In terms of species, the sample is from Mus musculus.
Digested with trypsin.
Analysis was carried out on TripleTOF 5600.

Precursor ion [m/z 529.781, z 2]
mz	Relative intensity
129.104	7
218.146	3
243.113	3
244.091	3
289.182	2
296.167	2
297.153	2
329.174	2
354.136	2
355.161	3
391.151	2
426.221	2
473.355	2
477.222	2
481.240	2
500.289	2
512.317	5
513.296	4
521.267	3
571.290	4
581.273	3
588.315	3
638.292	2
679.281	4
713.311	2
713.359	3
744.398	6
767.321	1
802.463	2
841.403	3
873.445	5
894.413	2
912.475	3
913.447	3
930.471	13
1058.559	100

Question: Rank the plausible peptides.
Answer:
1. KGEGVQNQAK: 99%

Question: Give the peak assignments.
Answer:
- y2, 218.15
- y5, 588.32
- y7, 744.40
- y8, 873.45
- y9, 930.47
- b7, 713.36
- b8, 841.40
- y1-H2O, 129.10
- y5-NH3, 571.29
- y9-NH3, 913.45
- b3-H2O, 297.15
- b4-NH3, 355.16
- prec-NH3(2+), 521.27
- prec, 1058.56
- internal GEG, 244.09

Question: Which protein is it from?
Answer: Ribosome-binding protein 1 (Rrbp1, Q99PL5), residues 370 to 379.

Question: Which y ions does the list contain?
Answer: y2, y5, y7, y8 and y9.